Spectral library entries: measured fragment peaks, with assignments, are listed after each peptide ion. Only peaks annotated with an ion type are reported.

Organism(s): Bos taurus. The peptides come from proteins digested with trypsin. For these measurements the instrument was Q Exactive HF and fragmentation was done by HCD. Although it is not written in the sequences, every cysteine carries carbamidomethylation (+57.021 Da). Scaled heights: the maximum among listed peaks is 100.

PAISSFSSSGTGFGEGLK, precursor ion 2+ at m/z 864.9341
120.081 18 imm(F)
129.101 16 y1-18
130.085 9 y1-17
141.102 21 a2
147.113 24 y1
169.097 100 b2
216.099 6 int GTG
260.197 7 y2
282.181 20 b3
317.215 12 y3
369.213 9 b4
503.280 13 y5
672.345 6 b7-18
707.363 12 y7
808.406 8 y8
847.434 12 y9-18
856.410 8 precursor-17(2+)
952.477 18 y10
1039.507 18 y11
1126.533 34 y12
1273.599 20 y13
1360.621 19 y14
1429.673 8 y15-18
1447.666 34 y15
1631.780 9 y17
ID confidence: 90%

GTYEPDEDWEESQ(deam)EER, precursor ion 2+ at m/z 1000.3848
136.076 39 imm(Y)
175.118 10 y1
185.093 4 int PD-28
213.088 7 int PD
265.120 4 int TY
293.114 20 int YE
304.129 27 b3-18
304.164 5 y2
322.139 5 b3
342.130 5 int EPD
457.156 11 int PDED
562.248 5 y4
649.282 15 y5
766.305 6 y12-18(2+)
766.790 7 y12-17(2+)
775.291 26 y12(2+)
778.326 15 y6
907.361 22 y7
1093.436 34 y8
1208.492 13 y9
1319.504 5 y10-18
1337.503 18 y10
1452.554 7 y11
1549.584 100 y12
1678.631 9 y13
ID confidence: 95%